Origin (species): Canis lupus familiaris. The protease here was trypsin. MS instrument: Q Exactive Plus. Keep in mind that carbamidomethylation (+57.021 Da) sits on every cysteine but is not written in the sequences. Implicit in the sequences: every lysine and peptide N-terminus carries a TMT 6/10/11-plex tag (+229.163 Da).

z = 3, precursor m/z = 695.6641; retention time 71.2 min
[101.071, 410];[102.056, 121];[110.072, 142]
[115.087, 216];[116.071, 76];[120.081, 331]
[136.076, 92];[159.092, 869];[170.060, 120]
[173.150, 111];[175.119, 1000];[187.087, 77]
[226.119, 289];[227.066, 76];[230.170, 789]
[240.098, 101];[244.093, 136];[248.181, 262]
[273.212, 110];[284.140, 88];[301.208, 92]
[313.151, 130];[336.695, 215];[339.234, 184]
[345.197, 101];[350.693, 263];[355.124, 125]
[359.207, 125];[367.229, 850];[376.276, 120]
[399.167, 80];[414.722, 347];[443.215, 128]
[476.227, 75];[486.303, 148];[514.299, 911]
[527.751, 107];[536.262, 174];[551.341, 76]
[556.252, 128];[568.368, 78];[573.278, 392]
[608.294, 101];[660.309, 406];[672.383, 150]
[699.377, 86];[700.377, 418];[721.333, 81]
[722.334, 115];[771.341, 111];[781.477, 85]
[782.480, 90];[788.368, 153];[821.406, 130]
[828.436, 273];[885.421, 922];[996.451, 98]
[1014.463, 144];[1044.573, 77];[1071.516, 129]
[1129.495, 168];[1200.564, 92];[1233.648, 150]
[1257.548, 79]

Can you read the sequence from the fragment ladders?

Precursor record: m/z 695.6641 | charge 3+ | neutral mass 2083.970 Da.

Start at 19.018 (water plus a proton) and follow the y series from the C-terminus:
y1 175.119: +156.101 = R
y3 476.227: +301.108 = a mass that would fit D + W
y4 573.278: +97.051 = P
y5 660.309: +87.031 = S
y6 788.368: +128.059 = Q
y7 885.421: +97.053 = P
y8 1014.463: +129.042 = E
y9 1129.495: +115.032 = D
y10 1257.548: +128.053 = Q
What is left from the last y ion to MH+: 827.43 = unidentified residues

The b-ion series, read from the N-terminus, with a start of 1.007 (one proton):
b1 367.229: +366.222 = H with the terminal +229.16
b2 514.299: +147.070 = F
b3 700.377: +186.078 = W
b4 828.436: +128.059 = Q
b6 1071.516: +243.080 = a mass that would fit D + Q, or E + N
b7 1200.564: +129.048 = E

Partial sequence: HFWQQDEPQSP<301.108>R.

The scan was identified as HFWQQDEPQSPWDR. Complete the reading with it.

Gap 301.108 -> WD (301.106)
Peptide mass: 2083.970 Da (calculated).

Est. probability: 0.99
Assigned peaks: {"101.071": "Q immonium", "102.056": "E immonium", "110.072": "H immonium", "120.081": "F immonium", "159.092": "W immonium", "175.119": "y1", "226.119": "internal PQ", "230.170": "cleaved tag", "244.093": "internal QD", "284.140": "internal PW", "313.151": "internal PQS", "339.234": "a1", "350.693": "b3(2+)", "367.229": "b1", "399.167": "internal PWD", "414.722": "b4(2+)", "443.215": "y7(2+)", "476.227": "y3", "486.303": "a2", "514.299": "b2", "527.751": "b6-17(2+)", "536.262": "b6(2+)", "556.252": "y4-17", "573.278": "y4", "660.309": "y5", "672.383": "a3", "700.377": "b3", "771.341": "y6-17", "788.368": "y6", "828.436": "b4", "885.421": "y7", "996.451": "y8-18", "1014.463": "y8", "1071.516": "b6", "1129.495": "y9", "1200.564": "b7", "1257.548": "y10"}